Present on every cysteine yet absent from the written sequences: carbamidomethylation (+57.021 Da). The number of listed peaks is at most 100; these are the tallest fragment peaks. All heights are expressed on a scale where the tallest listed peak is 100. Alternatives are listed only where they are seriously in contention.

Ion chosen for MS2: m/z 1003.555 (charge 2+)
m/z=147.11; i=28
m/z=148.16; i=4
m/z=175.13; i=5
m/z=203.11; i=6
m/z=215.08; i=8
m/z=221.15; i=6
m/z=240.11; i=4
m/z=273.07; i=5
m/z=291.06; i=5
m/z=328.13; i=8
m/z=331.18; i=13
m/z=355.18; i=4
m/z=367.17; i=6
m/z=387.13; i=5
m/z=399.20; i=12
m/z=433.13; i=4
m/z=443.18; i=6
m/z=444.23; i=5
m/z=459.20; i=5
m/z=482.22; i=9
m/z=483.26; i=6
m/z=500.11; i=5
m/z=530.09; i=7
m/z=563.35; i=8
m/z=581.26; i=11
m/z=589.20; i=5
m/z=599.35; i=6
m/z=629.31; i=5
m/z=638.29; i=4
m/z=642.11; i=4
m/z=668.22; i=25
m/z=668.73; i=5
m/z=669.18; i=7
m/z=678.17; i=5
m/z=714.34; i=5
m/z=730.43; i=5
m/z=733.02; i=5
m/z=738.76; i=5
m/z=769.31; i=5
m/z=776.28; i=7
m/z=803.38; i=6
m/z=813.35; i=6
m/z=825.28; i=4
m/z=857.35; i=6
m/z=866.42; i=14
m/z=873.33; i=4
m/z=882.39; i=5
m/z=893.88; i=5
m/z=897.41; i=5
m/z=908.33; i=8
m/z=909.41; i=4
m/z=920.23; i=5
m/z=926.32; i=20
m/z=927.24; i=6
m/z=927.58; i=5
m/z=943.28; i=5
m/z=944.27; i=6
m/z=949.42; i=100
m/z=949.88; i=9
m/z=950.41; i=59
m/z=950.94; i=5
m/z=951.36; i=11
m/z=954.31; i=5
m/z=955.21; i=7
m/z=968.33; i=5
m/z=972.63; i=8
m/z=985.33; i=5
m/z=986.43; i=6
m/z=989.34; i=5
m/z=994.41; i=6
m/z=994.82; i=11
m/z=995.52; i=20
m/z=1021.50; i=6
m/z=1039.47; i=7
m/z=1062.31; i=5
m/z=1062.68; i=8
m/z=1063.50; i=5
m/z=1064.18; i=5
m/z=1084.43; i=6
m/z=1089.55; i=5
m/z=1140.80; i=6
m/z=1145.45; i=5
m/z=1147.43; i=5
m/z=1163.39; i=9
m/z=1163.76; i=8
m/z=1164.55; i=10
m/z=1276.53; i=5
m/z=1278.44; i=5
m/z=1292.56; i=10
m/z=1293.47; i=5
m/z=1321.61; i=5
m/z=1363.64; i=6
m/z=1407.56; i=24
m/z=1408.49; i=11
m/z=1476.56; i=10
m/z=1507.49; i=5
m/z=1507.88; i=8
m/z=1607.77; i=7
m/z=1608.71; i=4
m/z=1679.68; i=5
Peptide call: TLLATVDETIPALPASTHR
Posterior probability: 0.99
Modifications: none; Intensity explained: 38%; Cleavages seen: 9 of 18; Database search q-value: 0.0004; Protein match: Focal adhesion kinase 1 (Ptk2, P34152); Taxon: Mus musculus; Observed mass: 2005.095 Da; Order not shown by the fragments: T1-L2, T5-V6, T9-I10, P11-L13, P14-H18
Ion assignments:
175.13: y1 +R
668.22: y6
949.42: y9 +PAL
1163.39: y11 +TI
1292.56: y12 +E
1407.56: y13 +D
1607.77: y15 +TV
215.08: b2 +TL
328.13: b3 +L
399.20: b4 +A
599.35: b6 +TV
714.34: b7 +D
482.22: b5-18
581.26: b6-18
825.28: b8-18
926.32: b9-18
1039.47: b10-18
994.41: parent-18^2+
995.52: parent-17^2+
927.24: b9-18 isotope
1293.47: y12 isotope
1408.49: y13 isotope
1608.71: y15 isotope

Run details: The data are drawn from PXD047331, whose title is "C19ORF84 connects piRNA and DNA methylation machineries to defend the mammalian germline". Organism: Mus musculus. Peptides were produced with trypsin as the protease. Spectra were recorded on Orbitrap Fusion Lumos using HCD fragmentation. Expect fragment mass errors of up to 0.5 m/z.